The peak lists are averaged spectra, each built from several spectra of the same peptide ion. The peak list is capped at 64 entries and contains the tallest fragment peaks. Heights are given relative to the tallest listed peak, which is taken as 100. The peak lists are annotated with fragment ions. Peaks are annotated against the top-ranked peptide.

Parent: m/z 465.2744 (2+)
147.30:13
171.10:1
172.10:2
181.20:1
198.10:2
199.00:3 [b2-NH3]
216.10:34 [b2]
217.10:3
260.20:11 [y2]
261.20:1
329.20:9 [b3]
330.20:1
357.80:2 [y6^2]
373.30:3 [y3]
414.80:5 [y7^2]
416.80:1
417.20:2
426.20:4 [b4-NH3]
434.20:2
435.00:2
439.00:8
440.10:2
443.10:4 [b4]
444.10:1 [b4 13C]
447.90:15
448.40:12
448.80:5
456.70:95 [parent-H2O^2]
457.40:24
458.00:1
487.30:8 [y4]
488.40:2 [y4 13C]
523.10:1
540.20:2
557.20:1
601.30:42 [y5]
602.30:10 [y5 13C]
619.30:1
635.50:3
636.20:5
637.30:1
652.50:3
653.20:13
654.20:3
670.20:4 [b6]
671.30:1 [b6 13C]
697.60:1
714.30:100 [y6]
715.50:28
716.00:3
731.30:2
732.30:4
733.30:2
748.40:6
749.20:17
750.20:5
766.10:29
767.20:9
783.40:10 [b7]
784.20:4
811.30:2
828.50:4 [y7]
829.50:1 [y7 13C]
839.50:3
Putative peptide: TNLNNLIK [confident]
Chemical formula: C40H72N12O13 | Calculated mass: 928.5342 Da | Cleavages seen: 7 of 7 | Organism: Escherichia coli | Residues the ladder does not order: none

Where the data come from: Taxon: Escherichia coli. The method of fragmentation was CID. The fragment scans are low resolution (about ±0.5 m/z).